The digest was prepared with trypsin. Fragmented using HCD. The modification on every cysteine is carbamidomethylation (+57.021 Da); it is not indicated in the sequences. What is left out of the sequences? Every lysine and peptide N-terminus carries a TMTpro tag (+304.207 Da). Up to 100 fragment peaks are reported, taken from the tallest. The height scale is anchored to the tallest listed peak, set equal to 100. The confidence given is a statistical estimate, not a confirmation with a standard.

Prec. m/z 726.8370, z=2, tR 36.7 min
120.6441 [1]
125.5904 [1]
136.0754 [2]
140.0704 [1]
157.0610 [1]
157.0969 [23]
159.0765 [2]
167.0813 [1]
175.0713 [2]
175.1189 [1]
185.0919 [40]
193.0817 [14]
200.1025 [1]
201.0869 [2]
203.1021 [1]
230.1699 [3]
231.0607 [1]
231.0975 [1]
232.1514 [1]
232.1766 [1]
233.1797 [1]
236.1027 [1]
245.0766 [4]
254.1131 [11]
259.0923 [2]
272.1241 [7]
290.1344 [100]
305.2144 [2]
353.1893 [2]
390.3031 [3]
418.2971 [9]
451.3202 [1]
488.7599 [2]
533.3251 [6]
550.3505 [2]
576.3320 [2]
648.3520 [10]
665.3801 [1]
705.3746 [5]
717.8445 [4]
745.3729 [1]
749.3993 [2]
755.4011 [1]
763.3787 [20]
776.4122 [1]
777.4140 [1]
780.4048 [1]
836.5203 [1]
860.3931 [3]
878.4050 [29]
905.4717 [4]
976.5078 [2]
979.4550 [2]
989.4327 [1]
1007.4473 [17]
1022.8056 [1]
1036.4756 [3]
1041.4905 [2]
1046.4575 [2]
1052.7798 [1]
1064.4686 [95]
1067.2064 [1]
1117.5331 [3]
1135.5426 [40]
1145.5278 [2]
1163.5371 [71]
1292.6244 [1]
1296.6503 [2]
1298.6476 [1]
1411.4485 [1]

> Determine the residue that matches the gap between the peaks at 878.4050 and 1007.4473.
The separation is 129.0423, consistent with glutamate (E) at residue mass 129.0426.

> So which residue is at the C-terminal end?
Residue: serine (S).

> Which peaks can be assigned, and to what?
193.0817 is y2 +SS | 290.1344 is y3 +P | 418.2971 is b1 +L | 533.3251 is b2 +D | 648.3520 is b3 +D | 763.3787 is b4 +D | 878.4050 is b5 +D | 1007.4473 is b6 +E | 1064.4686 is b7 +G | 1163.5371 is b8 +V | 175.0713 is y2-H2O | 272.1241 is y3-H2O | 745.3729 is b4-H2O | 860.3931 is b5-H2O | 989.4327 is b6-H2O | 1046.4575 is b7-H2O | 1145.5278 is b8-H2O | 390.3031 is a1 | 979.4550 is a6 | 1036.4756 is a7 | 1135.5426 is a8 | 157.0969 is int. GV | 167.0813 is int. PS-H2O | 185.0919 is int. PS | 231.0607 is int. DD | 245.0766 is int. DE | 305.2144 is cleaved tag

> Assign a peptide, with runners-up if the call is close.
1) LDDDDEGVPSS (near certain)

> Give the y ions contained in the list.
y2 and y3.

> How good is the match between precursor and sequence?
With a calculated m/z of 726.8367, the error comes to +0.4 ppm.

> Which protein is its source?
Cyclin-dependent kinase 5 (Cdk5, P49615), residues 37 to 47.